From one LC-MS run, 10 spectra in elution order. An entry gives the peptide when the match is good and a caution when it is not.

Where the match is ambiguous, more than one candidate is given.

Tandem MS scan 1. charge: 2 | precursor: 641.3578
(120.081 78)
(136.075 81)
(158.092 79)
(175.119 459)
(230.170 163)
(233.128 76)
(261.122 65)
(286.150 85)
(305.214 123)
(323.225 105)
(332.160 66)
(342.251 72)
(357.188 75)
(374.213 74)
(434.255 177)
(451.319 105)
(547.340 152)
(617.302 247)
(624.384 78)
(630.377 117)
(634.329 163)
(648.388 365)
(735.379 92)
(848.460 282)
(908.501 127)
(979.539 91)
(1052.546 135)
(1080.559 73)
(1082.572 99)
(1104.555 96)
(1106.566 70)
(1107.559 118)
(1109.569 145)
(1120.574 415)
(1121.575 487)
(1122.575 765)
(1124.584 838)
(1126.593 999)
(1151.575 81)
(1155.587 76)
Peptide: [+304.2071]-Q[+0.9840]LTPYAQR
Confidence in the match: 0.99
Other contenders: -
Peaks accounted for: y1 = 175.12, y3 = 374.21, y5 = 634.33, y6 = 735.38, y7 = 848.46, b1 = 434.26, b2 = 547.34, b3 = 648.39, b5 = 908.50, b6 = 979.54, y1-NH3 = 158.09, y2-NH3 = 286.15, y3-NH3 = 357.19, y5-NH3 = 617.30, b3-H2O = 630.38, internal-PYA = 332.16, imm. Y = 136.08, whole tag = 305.21

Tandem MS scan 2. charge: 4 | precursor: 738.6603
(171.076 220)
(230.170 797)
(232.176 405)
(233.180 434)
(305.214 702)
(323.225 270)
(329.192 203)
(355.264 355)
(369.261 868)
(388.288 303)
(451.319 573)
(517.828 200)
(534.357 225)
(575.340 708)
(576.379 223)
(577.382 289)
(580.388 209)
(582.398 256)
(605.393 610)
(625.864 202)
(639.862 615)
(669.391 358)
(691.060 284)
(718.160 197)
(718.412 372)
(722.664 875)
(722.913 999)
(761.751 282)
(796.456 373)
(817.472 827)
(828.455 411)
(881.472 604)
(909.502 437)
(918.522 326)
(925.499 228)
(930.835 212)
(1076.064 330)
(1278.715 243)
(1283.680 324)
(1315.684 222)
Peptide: [+304.2071]-K[+304.2071]PAEDEW[+15.9949]GK[+304.2071]TPDAM[+15.9949]K[+304.2071]
Confidence in the match: 0.70
Other contenders: -
Peaks accounted for: y1 = 451.32, y3 = 669.39, y5 = 881.47, b1++ = 369.26, b4++ = 517.83, b5++ = 575.34, b6 = 1278.72, b6++ = 639.86, b10+++ = 691.06, b12+++ = 761.75, y2-CH4SO = 534.36, y3-CH4SO = 605.39, y5-CH4SO = 817.47, y6-CH4SO = 918.52, y9-H2O++ = 828.46, precursor-CH4SO++++ = 722.66, whole tag = 305.21, precursor-CH4SO++++ M+1 = 722.91

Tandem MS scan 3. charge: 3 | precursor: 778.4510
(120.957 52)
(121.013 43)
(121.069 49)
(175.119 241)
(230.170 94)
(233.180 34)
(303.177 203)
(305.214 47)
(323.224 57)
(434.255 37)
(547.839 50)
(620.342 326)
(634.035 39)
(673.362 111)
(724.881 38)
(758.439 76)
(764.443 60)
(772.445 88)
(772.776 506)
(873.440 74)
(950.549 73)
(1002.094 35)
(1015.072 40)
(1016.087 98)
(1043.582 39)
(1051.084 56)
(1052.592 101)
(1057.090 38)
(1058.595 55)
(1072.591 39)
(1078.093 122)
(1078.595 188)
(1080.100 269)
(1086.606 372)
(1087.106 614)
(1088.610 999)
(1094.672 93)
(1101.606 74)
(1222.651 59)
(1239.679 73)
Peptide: [+304.2071]-Q[+0.9840]K[+304.2071]VEPLRAELQEGAR
Confidence in the match: 0.85
Other contenders: -
Peaks accounted for: y1 = 175.12, y3 = 303.18, y6 = 673.36, y8 = 873.44, y11 = 1239.68, y11++ = 620.34, y14++ = 950.55, y14+++ = 634.04, b1 = 434.26, b4 = 1094.67, b4++ = 547.84, b12++ = 1016.09, y11-NH3 = 1222.65, precursor-H2O+++ = 772.45, precursor-NH3+++ = 772.78, whole tag = 305.21

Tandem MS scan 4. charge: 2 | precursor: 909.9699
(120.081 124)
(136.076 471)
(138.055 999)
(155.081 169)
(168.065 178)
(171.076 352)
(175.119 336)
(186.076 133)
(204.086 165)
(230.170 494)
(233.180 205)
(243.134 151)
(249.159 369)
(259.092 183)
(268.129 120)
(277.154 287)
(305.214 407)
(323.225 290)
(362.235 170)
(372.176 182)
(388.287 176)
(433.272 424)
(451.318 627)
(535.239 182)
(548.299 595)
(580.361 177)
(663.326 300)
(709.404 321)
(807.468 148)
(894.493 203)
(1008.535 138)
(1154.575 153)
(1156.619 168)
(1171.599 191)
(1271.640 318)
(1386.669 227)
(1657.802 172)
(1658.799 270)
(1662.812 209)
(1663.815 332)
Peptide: [+304.2071]-QN[+0.9840]DFNSVEEK[+304.2071]
Confidence in the match: 0.99
Other contenders: -
Peaks accounted for: y1 = 451.32, y2 = 580.36, y3 = 709.40, y7 = 1156.62, y8 = 1271.64, y9 = 1386.67, b1 = 433.27, b2 = 548.30, b3 = 663.33, imm. F = 120.08, whole tag = 305.21

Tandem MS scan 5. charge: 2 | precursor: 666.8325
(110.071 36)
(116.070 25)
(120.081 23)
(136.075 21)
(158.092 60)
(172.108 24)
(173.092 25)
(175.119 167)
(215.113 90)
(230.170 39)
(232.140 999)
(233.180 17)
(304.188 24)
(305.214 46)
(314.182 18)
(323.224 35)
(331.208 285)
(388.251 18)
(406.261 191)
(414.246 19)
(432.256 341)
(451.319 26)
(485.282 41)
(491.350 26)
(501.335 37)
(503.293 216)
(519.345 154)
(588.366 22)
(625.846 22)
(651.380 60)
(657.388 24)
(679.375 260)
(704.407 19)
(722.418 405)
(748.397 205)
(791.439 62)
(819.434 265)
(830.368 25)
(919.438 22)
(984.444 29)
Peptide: [+304.2071]-TLC[+57.0215]C[+47.9847]ATVGR
Confidence in the match: 0.90
Other contenders: -
Peaks accounted for: y1 = 175.12, y2 = 232.14, y3 = 331.21, y4 = 432.26, y5 = 503.29, b1 = 406.26, b2 = 519.35, b3 = 679.38, b4 = 830.37, y1-NH3 = 158.09, y2-NH3 = 215.11, y3-NH3 = 314.18, y4-H2O = 414.25, y5-H2O = 485.28, b2-H2O = 501.34, b6-H2O = 984.44, a2 = 491.35, a3 = 651.38, internal-AT = 173.09, whole tag = 305.21

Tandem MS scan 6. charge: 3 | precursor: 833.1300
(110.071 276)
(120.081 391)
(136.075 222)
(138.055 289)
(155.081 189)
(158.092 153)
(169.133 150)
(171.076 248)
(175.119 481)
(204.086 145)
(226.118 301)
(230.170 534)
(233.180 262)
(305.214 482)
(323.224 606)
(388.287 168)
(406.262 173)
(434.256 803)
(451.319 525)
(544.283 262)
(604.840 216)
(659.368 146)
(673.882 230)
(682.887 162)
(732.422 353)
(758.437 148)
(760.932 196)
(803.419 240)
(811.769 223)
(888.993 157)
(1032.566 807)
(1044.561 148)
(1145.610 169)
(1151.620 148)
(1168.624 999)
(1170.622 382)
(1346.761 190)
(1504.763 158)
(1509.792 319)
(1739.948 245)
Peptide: no confident match

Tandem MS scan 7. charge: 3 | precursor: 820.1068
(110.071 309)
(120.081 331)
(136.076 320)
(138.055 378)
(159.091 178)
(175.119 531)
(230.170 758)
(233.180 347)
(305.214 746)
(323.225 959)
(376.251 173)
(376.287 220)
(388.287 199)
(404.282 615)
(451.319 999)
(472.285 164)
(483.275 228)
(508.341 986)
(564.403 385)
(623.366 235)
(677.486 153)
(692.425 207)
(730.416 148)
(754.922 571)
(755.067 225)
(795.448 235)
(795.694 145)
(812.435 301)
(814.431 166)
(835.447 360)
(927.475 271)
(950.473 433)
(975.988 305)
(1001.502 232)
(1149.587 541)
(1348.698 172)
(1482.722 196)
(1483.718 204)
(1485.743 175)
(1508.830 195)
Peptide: [+304.2071]-VSQTDN[+0.9840]SITLEWRN[+0.9840]GK[+304.2071]
Confidence in the match: 0.85
Other contenders: -
Peaks accounted for: y1 = 451.32, y2 = 508.34, y3 = 623.37, y5++ = 483.28, y10 = 1508.83, y10++ = 754.92, y11++ = 812.44, b1 = 404.28, b5 = 835.45, b6 = 950.47, b14++ = 975.99, a1 = 376.29, precursor-NH3+++ = 814.43, imm. W = 159.09, whole tag = 305.21

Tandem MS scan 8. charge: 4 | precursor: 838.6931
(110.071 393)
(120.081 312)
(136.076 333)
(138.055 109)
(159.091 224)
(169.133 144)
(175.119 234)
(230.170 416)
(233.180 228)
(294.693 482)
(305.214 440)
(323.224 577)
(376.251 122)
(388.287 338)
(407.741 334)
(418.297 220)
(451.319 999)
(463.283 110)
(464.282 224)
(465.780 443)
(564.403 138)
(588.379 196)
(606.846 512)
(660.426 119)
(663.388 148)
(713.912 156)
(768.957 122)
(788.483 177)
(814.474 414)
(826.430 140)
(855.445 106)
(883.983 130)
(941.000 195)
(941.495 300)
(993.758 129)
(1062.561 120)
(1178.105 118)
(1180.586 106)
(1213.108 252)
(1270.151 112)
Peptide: [+304.2071]-LLEQWEK[+304.2071]DDDIEEGDLPEHK[+304.2071] with an M+1 precursor
Confidence in the match: 0.90
Other contenders: -
Peaks accounted for: y1 = 451.32, y2 = 588.38, y2++ = 294.69, y4 = 814.47, y4++ = 407.74, y5++ = 464.28, b1 = 418.30, b3 = 660.43, b4 = 788.48, b10++ = 941.00, y15-NH3++ = 1180.59, imm. H = 110.07, imm. W = 159.09, whole tag = 305.21, b10++ M+1 = 941.50

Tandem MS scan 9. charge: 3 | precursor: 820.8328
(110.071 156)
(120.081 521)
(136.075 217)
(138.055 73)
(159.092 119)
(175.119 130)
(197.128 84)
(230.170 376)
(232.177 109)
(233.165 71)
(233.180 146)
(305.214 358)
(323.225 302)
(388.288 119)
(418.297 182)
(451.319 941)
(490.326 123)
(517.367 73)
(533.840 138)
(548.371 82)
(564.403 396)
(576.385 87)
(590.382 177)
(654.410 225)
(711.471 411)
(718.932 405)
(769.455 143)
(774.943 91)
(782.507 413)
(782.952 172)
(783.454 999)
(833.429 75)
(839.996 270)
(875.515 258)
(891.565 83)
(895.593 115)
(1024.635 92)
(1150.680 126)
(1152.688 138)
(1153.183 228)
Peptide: [+304.2071]-K[+304.2071]VE[+14.0157]SLQEEIAFLK[+304.2071]
Confidence in the match: 0.90
Other contenders: -
Peaks accounted for: y1 = 451.32, y2 = 564.40, y3 = 711.47, y4 = 782.51, y5 = 895.59, y6 = 1024.64, b3++ = 490.33, b4++ = 533.84, b5++ = 590.38, b6++ = 654.41, b7++ = 718.93, b8++ = 783.45, b9++ = 840.00, b10++ = 875.52, b8-NH3++ = 774.94, imm. F = 120.08, whole tag = 305.21

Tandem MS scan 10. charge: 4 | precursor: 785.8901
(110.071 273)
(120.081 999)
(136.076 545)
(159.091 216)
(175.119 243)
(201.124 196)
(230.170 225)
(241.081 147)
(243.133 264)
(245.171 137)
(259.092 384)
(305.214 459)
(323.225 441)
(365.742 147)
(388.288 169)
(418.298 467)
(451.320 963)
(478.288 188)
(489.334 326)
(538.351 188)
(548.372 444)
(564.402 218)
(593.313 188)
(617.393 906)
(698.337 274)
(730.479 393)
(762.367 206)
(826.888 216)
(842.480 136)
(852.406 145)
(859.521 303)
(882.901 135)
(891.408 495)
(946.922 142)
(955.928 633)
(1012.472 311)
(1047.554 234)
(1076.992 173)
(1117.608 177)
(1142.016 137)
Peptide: [+304.2071]-IAQLEEELEEEQSNMELLN[+0.9840]DRFR
Confidence in the match: 0.60
Other contenders: [+304.2071]-IAQLEEELEEEQSN[+0.9840]MELLNDRFR 0.30
Localization is not certain.
Peaks accounted for, taking the likeliest candidate: y1 = 175.12, y3 = 478.29, y4 = 593.31, y11++ = 698.34, y12++ = 762.37, y13++ = 826.89, y14++ = 891.41, y15++ = 955.93, y16++ = 1012.47, y17++ = 1076.99, b1 = 418.30, b2 = 489.33, b3 = 617.39, b4 = 730.48, b5 = 859.52, b7 = 1117.61, y14-NH3++ = 882.90, y15-H2O++ = 946.92, internal-EE-H2O = 241.08, internal-LE = 243.13, internal-EE = 259.09, imm. F = 120.08, whole tag = 305.21

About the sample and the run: The sample comes from Homo sapiens. Digest: trypsin. Acquisition: HCD on Orbitrap Exploris 480.